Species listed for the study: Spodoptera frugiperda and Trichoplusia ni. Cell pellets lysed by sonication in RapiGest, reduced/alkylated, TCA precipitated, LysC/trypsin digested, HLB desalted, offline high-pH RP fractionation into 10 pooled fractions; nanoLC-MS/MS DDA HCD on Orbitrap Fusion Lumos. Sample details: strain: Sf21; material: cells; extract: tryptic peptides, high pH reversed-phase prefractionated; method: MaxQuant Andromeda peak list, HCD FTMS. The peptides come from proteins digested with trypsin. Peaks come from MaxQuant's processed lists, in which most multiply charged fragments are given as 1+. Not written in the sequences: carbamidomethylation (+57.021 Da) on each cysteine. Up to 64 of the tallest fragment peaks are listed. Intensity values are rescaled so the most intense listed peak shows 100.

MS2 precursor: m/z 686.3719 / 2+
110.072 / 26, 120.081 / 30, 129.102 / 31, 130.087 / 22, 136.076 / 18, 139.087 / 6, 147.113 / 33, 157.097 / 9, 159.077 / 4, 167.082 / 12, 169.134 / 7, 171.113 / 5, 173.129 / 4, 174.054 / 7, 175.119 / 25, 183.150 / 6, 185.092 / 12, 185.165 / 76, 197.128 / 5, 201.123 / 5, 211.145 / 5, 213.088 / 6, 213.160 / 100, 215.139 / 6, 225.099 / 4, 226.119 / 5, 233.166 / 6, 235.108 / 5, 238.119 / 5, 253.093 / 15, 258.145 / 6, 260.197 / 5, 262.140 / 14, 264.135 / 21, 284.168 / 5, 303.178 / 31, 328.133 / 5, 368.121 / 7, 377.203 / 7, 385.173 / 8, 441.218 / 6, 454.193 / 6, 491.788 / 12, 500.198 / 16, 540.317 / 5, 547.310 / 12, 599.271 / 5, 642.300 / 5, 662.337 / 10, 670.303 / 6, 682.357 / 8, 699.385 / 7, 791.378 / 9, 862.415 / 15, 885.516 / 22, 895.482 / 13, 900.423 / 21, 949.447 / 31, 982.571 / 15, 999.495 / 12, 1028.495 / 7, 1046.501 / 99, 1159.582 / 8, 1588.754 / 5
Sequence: IVLPSAEDVATEK
Match probability: 0.99
Other contenders: -
Mods: none; Theoretical neutral mass: 1370.7293 Da; Share of listed intensity explained: 57%; Bonds covered: 9 of 12; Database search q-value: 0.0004; Protein match: Thymosin beta isoform X2 (LOC118276119, A0A9R0DF22); Residues: 41-53; Neutral mass: 1370.729 Da; Stretches of unproven order: I1-V2, V9-A10, T11-E12
Peak labels:
y1-H2O 129.102
y1-NH3 130.087
y1 147.113
internal-PS-CO 157.097
internal-SA 159.077
internal-PS-H2O 167.082
internal-VA 171.113
internal-LP-CO 183.150
internal-PS 185.092
a2 185.165
internal-LP 211.145
b2 213.160
y2-H2O 258.145
y3 377.203
internal-PSAE 385.173
internal-PSAED 500.198
y5 547.310
internal-PSAEDV 599.271
y6 662.337
y7 791.378
y8 862.415
y9 949.447
y10-H2O 1028.495
y10 1046.501
y11 1159.582